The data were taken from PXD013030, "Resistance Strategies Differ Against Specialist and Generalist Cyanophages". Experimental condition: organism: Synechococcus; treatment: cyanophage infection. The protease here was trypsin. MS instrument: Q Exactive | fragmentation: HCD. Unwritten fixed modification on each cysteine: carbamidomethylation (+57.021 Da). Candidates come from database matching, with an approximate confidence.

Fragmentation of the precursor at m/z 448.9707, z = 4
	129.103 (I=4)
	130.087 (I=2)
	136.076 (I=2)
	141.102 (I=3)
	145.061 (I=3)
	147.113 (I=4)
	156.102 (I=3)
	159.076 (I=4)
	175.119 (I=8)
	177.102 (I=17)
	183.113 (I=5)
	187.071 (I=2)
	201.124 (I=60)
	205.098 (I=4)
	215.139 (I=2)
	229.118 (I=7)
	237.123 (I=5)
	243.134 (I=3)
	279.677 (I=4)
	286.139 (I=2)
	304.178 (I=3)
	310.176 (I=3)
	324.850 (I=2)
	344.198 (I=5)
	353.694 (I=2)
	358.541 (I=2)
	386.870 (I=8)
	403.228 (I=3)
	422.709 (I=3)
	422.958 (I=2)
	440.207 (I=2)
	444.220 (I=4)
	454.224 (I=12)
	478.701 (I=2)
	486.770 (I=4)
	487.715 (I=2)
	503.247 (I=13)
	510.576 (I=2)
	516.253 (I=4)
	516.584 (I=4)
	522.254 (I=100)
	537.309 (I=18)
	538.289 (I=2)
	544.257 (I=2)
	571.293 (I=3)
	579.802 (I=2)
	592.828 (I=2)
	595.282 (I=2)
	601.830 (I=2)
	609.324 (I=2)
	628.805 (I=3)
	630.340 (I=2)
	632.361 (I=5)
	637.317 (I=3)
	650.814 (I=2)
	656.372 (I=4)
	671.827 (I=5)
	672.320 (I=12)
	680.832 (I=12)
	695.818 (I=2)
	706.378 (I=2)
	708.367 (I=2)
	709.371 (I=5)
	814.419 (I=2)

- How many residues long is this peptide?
  A total of 15 residues.

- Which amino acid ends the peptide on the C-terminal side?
  It is arginine (R).

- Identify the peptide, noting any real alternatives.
    DLGFSDADREENIRR: high

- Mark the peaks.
  522.254: y13 3+, 201.124: a2, 177.102: int GF-CO, 503.247: y12 3+, 454.224: y11 3+, 680.832: y11 2+, 672.320: y11-NH3 2+, 175.119: y1, 386.870: y9 3+, 229.118: b2, 671.827: y11-H2O 2+, 344.198: y5 2+, 279.677: y4 2+, 486.770: y7 2+, 205.098: int GF, 159.076: int DA-CO, 628.805: y10-NH3 2+, 571.293: y9-NH3 2+, 637.317: y10 2+, 579.802: y9 2+, 187.071: int DA, 324.850: y7 3+, 286.139: b3

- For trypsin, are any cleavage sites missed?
  2 missed: after R9 and R14.

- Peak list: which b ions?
  b2 and b3.